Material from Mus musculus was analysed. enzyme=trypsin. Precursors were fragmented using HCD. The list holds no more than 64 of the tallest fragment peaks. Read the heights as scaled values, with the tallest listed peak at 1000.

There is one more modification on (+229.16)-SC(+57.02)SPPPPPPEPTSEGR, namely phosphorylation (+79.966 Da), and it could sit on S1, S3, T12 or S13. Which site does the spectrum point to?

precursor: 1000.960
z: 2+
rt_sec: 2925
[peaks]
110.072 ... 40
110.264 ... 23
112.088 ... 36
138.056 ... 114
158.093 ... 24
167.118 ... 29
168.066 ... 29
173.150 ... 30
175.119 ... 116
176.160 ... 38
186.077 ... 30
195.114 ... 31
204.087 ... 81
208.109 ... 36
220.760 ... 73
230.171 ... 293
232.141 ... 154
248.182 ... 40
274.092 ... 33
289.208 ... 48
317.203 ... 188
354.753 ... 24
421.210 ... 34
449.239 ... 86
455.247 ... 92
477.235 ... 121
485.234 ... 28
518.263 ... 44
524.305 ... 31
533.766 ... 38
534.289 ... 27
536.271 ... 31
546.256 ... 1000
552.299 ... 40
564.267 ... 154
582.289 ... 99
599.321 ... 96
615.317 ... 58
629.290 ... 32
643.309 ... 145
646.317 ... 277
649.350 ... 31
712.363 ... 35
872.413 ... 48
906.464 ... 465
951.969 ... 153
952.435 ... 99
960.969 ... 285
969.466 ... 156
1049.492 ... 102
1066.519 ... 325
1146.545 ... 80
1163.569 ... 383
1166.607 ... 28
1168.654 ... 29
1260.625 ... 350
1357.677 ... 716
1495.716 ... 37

A fit to b1 at 317.203 and b2 at 477.235 is obtained with S3 and not with S1. The signal assigned to y11 at 1163.569, y12 at 1260.625 and y13 at 1357.677 is compatible with S3 and not with T12. Modification at S3 explains y11 at 1163.569, y12 at 1260.625 and y13 at 1357.677; modification at S13 does not. Assigned site S3: (+229.16)-SC(+57.02)S(+79.97)PPPPPPEPTSEGR.

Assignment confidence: secure, 99%
Identified fragments: 112.088 [imm. R-NH3] | 158.093 [y1-NH3] | 167.118 [int(PP-CO)] | 175.119 [y1] | 195.114 [int(PP)] | 230.171 [cleaved tag] | 232.141 [y2] | 289.208 [a1] | 317.203 [b1] | 421.210 [int(PPPE)] | 449.239 [a2] | 477.235 [b2] | 485.234 [y9^2+] | 518.263 [int(PPPPE)] | 533.766 [y10^2+] | 546.256 [b3-H3PO4] | 582.289 [y11^2+] | 615.317 [int(PPPPPE)] | 629.290 [y6-NH3] | 643.309 [b4-H3PO4] | 646.317 [y6] | 872.413 [y8] | 951.969 [parent-H3PO4^2+] | 952.435 [y9-NH3] | 969.466 [y9] | 1049.492 [y10-NH3] | 1066.519 [y10] | 1146.545 [y11-NH3] | 1163.569 [y11] | 1260.625 [y12] | 1357.677 [y13]